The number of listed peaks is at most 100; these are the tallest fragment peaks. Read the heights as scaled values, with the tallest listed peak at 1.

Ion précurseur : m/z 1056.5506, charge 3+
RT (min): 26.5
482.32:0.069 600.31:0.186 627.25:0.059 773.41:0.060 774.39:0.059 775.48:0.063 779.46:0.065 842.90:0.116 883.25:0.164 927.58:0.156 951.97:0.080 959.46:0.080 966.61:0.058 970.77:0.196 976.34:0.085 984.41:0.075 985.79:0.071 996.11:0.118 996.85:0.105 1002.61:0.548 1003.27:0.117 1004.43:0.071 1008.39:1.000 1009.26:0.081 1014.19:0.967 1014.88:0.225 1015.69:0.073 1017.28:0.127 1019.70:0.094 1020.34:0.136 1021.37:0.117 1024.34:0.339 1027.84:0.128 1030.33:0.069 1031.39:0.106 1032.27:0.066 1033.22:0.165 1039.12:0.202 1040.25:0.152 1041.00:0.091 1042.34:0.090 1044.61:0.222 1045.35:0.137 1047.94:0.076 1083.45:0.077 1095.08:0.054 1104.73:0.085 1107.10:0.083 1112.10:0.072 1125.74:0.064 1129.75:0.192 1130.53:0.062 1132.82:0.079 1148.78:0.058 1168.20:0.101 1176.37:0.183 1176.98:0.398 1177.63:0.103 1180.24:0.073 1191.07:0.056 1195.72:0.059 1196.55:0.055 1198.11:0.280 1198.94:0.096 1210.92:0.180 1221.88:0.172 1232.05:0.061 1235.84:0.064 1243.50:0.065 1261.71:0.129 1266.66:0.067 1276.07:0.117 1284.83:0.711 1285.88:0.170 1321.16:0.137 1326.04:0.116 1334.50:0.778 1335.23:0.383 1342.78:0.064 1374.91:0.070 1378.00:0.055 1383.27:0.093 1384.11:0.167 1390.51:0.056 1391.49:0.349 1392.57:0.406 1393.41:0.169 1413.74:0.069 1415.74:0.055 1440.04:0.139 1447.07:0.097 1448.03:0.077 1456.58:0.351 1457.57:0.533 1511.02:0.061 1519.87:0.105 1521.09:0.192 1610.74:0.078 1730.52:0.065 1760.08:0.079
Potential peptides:
* KKEDVSESVGASGQRPVFC(+57.02)PVHKQEQLK [almost certain]
Modified residues: carbamidomethylation on C19
Calculated mass: 3166.6193 Da
Error: +3.4 ppm
Matched intensity: 32%
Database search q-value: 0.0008
Taxon: Homo sapiens
Observed mass: 3166.630 Da
Residues the ladder does not order: E3-D4, S6-E7, S8-V9, G10-A11, G13-V17, C19-V21, K23-E25, Q26-K28
Ion assignments:
600.31	b5
627.25	y5-H2O
773.41	y6
927.58	b25+++
976.34	y16++
984.41	b9-H2O
1002.61	b9
1014.19	y27+++
1019.70	y17++
1031.39	b19++ or a10
1129.75	b21++
1176.98	y21++
1198.11	b22++
1266.66	y10
1284.83	y23++
1334.50	y24++
1413.74	y11
1456.58	y26++

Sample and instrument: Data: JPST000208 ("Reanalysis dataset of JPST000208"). In terms of species, the sample is from Homo sapiens. Cleavage enzyme: trypsin. The measurements were made on LTQ Orbitrap Velos. Expect fragment mass errors of up to 0.5 m/z.